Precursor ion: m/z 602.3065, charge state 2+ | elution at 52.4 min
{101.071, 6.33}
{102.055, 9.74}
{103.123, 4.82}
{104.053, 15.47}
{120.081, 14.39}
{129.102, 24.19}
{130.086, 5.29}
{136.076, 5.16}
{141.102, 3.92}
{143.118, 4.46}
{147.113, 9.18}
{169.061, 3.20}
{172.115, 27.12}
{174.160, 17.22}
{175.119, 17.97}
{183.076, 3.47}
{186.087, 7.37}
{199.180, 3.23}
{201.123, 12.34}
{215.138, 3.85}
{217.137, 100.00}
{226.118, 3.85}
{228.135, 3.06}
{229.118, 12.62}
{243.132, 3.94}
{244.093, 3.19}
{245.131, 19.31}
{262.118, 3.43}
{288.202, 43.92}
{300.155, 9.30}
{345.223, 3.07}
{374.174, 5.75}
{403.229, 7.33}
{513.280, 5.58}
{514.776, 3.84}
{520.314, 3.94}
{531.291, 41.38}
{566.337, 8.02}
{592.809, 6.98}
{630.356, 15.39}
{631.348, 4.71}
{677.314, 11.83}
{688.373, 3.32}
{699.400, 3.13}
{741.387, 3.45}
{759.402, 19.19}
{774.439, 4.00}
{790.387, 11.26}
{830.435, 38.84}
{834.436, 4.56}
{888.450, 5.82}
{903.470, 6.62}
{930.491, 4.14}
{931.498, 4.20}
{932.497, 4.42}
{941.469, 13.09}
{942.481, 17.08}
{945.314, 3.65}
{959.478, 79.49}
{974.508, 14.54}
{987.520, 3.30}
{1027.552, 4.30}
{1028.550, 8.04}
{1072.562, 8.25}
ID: MIEAENIDLR, 0.99
Modified residues: none
Elemental formula: C50H86N14O18S
Theoretical neutral mass: 1202.5965 Da
Mass error: +1.6 ppm
Share of listed intensity explained: 56%
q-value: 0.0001
Protein match: Translation initiation factor IF-2 (infB, Q9KU80)
Protein positions: 765-774
Species: Vibrio cholerae
Observed mass: 1202.598 Da
Order not fixed by the main ion series: N6-I7
Matched peaks: 102.055 is Imm-E, 104.053 is Imm-M, 175.119 is y1, 201.123 is internal ID-28, 215.138 is internal IE-28, 217.137 is a2, 228.135 is internal NI, 229.118 is internal ID, 243.132 is internal IE, 244.093 is internal EN, 245.131 is b2, 288.202 is y2, 374.174 is b3, 403.229 is y3, 630.356 is y5, 741.387 is y6-18, 759.402 is y6, 830.435 is y7, 941.469 is y8-18, 959.478 is y8, 1072.562 is y9

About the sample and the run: Sample organism: Vibrio cholerae O1 biovar El Tor str. N16961. Peptides were produced with trypsin as the protease. Mass spectrometer Q Exactive Plus, fragmentation HCD.